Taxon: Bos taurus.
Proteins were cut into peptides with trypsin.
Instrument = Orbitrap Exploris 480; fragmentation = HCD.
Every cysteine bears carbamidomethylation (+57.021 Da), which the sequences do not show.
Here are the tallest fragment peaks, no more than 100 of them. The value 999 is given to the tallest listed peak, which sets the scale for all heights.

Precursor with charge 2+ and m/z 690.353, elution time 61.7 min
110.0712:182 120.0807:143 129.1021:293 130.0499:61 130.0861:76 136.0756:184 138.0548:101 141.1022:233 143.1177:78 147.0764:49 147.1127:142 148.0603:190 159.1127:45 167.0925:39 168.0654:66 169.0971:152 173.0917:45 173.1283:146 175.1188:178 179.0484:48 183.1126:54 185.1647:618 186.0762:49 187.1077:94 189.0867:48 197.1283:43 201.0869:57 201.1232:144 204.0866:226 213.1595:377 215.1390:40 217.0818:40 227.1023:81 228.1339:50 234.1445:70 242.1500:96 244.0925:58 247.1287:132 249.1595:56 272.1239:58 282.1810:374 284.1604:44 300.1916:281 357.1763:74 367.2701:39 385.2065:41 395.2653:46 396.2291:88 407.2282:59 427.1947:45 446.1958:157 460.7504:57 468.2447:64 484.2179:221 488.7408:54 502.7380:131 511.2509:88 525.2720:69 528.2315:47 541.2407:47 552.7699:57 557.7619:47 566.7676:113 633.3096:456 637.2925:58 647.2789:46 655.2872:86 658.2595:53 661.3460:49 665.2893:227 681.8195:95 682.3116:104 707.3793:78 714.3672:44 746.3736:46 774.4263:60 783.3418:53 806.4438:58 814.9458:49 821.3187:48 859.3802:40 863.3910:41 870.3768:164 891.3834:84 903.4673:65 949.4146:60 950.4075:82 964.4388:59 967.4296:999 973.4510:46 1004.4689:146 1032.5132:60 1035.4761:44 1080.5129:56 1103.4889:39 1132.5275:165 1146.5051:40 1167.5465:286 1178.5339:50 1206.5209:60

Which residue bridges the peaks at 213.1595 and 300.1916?
Gap of 87.0321 observed, consistent with residue mass 87.0320 for serine (S).

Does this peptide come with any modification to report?
No modifications to list.

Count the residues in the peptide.
12 amino acid residues.

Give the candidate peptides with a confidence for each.
VISLPSQNCAYK (very high)

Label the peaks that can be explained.
mz,ion
129.1021,y1-H2O
130.0861,y1-NH3
136.0756,imm. Y
147.1127,y1
185.1647,a2
213.1595,b2
282.1810,b3-H2O
300.1916,b3
385.2065,int. SLPS
395.2653,b4-H2O
427.1947,int. PSQN
484.2179,y8(2+)
541.2407,y4
655.2872,y5
658.2595,int. PSQNCA
783.3418,y6
870.3768,y7
949.4146,y8-H2O
950.4075,y8-NH3
967.4296,y8
1080.5129,y9
1167.5465,y10

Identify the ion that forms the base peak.
At m/z 967.4296: y8, corresponding to the last 8 residues (PSQNCAYK), charge 1+.